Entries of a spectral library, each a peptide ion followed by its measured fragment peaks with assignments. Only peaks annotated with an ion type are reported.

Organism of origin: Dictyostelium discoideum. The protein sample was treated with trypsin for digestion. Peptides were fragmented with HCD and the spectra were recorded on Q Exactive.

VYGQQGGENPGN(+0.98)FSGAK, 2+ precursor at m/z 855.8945
[120.082, 15] imm F,
[129.103, 38] y1-H2O,
[130.087, 16] y1-NH3,
[136.076, 320] imm Y,
[147.113, 36] y1,
[186.088, 146] GQ internal,
[235.145, 405] a2,
[257.125, 81] QQ internal,
[263.141, 225] b2,
[275.172, 93] y3,
[314.147, 30] GQQ internal,
[320.161, 32] b3,
[349.152, 113] YGQ internal,
[358.138, 24] GGEN internal,
[362.205, 224] y4,
[417.176, 30] PGN(+0.98)F internal,
[448.220, 92] b4,
[477.214, 41] YGQQ internal,
[509.275, 490] y5,
[576.276, 43] b5,
[624.302, 274] y6,
[632.283, 43] y13(2+),
[673.297, 30] b7-NH3,
[681.324, 135] y7,
[760.362, 87] y8-H2O,
[778.375, 1000] y8,
[892.422, 245] y9,
[1078.484, 184] y11,
[1135.506, 504] y12,
[1246.546, 207] y13-NH3,
[1263.565, 90] y13,
[1448.651, 86] y15,
[1449.651, 89] y15 isotope
Conf.: near certain